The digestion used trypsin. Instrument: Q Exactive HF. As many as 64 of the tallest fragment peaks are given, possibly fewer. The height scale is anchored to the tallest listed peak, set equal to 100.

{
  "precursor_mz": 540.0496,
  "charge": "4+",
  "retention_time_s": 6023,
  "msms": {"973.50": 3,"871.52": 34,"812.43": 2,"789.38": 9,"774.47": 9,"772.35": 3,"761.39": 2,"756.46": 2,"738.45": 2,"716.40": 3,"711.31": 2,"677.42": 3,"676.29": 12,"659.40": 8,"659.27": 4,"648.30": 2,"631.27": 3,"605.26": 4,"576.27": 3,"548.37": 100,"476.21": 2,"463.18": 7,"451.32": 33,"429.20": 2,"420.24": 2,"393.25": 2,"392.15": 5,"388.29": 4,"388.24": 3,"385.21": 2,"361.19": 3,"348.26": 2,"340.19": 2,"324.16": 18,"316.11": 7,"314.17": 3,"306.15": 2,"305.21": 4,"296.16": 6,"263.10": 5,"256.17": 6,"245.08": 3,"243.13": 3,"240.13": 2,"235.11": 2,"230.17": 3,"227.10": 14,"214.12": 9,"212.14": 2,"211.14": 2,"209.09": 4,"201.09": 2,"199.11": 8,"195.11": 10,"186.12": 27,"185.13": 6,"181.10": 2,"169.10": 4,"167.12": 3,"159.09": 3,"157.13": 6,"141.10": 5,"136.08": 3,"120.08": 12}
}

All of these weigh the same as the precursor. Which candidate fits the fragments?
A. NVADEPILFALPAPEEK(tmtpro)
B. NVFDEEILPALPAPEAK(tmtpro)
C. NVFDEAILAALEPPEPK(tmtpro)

Answer: C
b and y ions that find a matching peak: 2 for A, 5 for B and 12 for C.

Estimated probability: 99%
Identified fragments: 120.08 = Imm-F, 157.13 = int(AI-CO), 167.12 = int(PP-CO), 185.13 = int(AI), 186.12 = a2, 195.11 = int(PP), 199.11 = int(EP-CO), 201.09 = int(EA), 209.09 = int(EP-H2O), 214.12 = b2, 227.10 = int(EP), 235.11 = int(FD-CO), 243.13 = int(LE), 245.08 = int(DE), 256.17 = int(LAA), 263.10 = int(FD), 296.16 = int(EAI-H2O), 305.21 = cleaved tag, 306.15 = int(EPP-H2O), 314.17 = int(EAI), 316.11 = int(DEA), 324.16 = int(EPP), 340.19 = int(LEP), 361.19 = b3, 385.21 = int(AALE), 392.15 = int(FDE), 429.20 = int(DEAI), 451.32 = y1, 463.18 = int(FDEA), 476.21 = b4, 548.37 = y2, 605.26 = b5, 648.30 = a6, 659.27 = b6-NH3, 659.40 = y3-H2O, 676.29 = b6, 677.42 = y3, 756.46 = y4-H2O, 761.39 = a7, 772.35 = b7-NH3, 774.47 = y4, 789.38 = b7, 871.52 = y5, 973.50 = b9